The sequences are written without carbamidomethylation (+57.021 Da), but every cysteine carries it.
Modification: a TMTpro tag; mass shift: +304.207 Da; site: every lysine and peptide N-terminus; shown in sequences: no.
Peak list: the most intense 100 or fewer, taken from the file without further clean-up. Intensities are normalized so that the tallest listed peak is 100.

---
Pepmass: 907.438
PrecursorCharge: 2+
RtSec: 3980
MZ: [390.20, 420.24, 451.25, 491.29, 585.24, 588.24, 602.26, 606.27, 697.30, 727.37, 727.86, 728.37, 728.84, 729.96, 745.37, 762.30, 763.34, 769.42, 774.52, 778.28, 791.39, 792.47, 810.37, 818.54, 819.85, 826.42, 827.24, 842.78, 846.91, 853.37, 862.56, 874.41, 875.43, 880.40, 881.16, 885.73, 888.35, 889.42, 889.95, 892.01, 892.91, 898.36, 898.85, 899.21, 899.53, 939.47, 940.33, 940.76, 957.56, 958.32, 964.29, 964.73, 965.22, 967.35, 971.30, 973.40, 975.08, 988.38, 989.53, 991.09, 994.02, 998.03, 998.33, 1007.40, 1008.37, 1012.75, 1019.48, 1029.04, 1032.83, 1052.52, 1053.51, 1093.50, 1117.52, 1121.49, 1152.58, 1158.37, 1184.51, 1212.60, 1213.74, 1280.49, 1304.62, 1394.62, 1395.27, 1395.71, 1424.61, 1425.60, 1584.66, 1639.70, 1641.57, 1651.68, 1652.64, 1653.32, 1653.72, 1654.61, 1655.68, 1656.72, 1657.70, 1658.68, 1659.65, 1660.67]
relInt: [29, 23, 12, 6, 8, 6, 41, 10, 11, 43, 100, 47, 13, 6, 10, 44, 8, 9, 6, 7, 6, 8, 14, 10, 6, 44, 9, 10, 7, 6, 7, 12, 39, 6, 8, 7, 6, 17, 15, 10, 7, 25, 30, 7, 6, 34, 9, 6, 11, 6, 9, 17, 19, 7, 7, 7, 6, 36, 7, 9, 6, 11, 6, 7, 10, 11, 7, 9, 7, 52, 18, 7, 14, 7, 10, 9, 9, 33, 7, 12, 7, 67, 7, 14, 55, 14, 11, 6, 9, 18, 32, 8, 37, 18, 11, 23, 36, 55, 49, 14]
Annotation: y3+ (390.20), b1+ (420.24), y5-NH3+ (585.24), y5+ (602.26), b3+ (697.30), y6-NH3+ (745.37), y6+ (762.30), y6+ isotope (763.34), b4+ (826.42), b4+ isotope (827.24), y7+ (875.43), prec-H2O++ (898.85), b5+ (939.47), b5+ isotope (940.33), y8+ (988.38), y8+ isotope (989.53), b6+ (1052.52), b6+ isotope (1053.51), y9+ (1117.52), b7+ (1212.60), b7+ isotope (1213.74), y10+ (1280.49), y11+ (1394.62), b9+ (1424.61), b9+ isotope (1425.60), b11+ (1639.70)
Sequence: DNYELLCPDNTR
Chance of being right: 0.99
Alternative assignments: none
PTMs: only the fixed ones
Chemical formula: C70[13C]7H121N19[15N]2O27S
Bond coverage: 9 of 11
Residues whose order the peaks leave open: P8-D9, N10-T11

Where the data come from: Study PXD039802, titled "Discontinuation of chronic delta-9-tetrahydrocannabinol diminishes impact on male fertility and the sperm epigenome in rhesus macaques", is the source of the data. The sample material stems from Macaca mulatta. Recorded for this sample: run type: fraction series; material: seminal fluid; mixed conditions: pre-THC, moderate THC, heavy THC and post-discontinuation samples plus pooled reference. The digest was prepared with trypsin. Note that the instrument was Orbitrap Fusion. The fragment scans are low resolution (about ±0.5 m/z).